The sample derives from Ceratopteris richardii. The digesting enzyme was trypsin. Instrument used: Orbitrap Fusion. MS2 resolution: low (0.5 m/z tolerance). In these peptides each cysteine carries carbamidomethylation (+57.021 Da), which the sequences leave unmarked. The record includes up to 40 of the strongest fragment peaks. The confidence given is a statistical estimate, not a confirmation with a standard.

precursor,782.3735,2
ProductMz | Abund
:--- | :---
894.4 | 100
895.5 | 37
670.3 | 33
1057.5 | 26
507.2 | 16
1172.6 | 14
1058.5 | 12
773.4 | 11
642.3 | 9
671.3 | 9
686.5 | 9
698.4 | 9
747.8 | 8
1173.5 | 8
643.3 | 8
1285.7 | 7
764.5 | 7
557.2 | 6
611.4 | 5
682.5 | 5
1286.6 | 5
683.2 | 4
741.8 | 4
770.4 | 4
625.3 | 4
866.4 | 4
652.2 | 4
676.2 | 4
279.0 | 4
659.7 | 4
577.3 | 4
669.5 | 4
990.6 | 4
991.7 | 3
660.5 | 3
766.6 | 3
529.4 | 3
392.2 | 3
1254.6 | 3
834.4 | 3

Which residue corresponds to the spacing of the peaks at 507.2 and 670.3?
Gap of 163.1 observed, consistent with residue mass 163.1 for tyrosine (Y).

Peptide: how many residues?
It contains 13 residues.

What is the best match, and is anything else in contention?
YDLDYPVSGMLYK [0.99]

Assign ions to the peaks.
611.4 = y5+, 698.4 = y6+ +S, 894.4 = y8+ +PV, 1057.5 = y9+ +Y, 529.4 = y9++, 1172.6 = y10+ +D, 1285.7 = y11+ +L, 279.0 = b2+ +YD, 392.2 = b3+ +L, 507.2 = b4+ +D, 670.3 = b5+ +Y, 866.4 = b7+ +PV, 1254.6 = b11+, 652.2 = b5-H2O+, 642.3 = a5+, 773.4 = p-H2O++, 671.3 = b5+ isotope, 895.5 = y8+ isotope, 1058.5 = y9+ isotope, 1173.5 = y10+ isotope, 1286.6 = y11+ isotope

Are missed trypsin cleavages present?
Count: 0.

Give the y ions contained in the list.
y5, y6, y8, y9, y10 and y11.

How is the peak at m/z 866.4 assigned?
At m/z 866.4 the ion is b7+, which denotes the first 7 residues (YDLDYPV), charge 1+.